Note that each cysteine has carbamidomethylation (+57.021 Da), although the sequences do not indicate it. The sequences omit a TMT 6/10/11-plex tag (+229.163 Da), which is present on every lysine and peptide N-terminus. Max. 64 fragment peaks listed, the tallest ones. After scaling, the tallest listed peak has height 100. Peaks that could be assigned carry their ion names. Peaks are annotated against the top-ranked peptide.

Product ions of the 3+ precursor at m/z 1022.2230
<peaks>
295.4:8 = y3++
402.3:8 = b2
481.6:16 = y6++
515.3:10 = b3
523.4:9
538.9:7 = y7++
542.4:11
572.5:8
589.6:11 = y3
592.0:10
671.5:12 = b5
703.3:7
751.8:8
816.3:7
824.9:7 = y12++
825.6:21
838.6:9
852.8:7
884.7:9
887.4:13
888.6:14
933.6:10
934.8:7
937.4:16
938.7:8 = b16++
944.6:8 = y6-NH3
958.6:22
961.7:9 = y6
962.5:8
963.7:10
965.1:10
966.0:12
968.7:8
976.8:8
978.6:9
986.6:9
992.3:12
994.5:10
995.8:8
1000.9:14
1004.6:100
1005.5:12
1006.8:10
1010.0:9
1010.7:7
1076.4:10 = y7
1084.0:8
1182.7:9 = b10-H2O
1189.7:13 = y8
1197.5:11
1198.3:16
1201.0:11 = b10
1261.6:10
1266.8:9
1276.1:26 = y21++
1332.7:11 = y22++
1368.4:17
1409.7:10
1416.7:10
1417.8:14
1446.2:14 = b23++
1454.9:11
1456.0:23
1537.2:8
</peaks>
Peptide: TALGVSELTVTDLFQAIDQEDKGR (prob. 99%)
Formula: C128[13C]8H224N32[15N]2O45 | Calculated monoisotopic mass: 3063.6494 Da | Error: -0.7 ppm | Bond coverage: 10 of 23 | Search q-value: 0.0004 | Source protein: Lysophosphatidylcholine acyltransferase 1 (Lpcat1, Q3TFD2) | Measured neutral mass: 3063.647 Da

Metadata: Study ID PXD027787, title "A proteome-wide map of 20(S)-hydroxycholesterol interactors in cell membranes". The biological material was derived from Mus musculus. Sample details: strain: NIH3T3; material: cell lysate; extract: biotinylated 20(S)-hydroxycholesterol probe pulldown; method: TMT10plex labelling, real-time search. Proteolytic enzyme: trypsin. The experiment used CID for fragmentation. Fragment m/z values are accurate only to about 0.5.